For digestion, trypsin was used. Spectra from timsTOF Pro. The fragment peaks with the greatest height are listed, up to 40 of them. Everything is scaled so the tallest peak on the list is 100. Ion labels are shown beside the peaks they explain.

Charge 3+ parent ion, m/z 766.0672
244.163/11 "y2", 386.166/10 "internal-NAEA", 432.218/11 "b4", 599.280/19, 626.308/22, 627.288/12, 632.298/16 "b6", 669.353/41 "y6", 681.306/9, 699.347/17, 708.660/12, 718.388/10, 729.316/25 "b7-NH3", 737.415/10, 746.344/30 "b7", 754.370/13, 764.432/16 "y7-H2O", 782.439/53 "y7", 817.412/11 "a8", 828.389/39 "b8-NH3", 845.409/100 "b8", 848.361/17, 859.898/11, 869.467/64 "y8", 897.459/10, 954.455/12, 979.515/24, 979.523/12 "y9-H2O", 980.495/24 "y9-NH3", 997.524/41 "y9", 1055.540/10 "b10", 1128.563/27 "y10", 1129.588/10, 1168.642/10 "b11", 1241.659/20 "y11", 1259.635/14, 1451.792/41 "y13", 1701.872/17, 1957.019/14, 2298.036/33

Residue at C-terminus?
K (lysine).

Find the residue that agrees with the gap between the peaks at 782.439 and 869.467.
Peak-to-peak difference 87.028; matches serine (S), residue mass 87.032.

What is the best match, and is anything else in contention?
FVNAEANVPILMQSLDNPVPK
Confidence: firm, 99%
Not ruled out: n/a

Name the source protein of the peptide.
Vitellogenin 3, phosvitinless (vtg3, A0A8D0AVN1, Sander lucioperca), residues 289 to 309.

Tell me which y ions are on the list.
y2, y6, y7, y8, y9, y10, y11 and y13.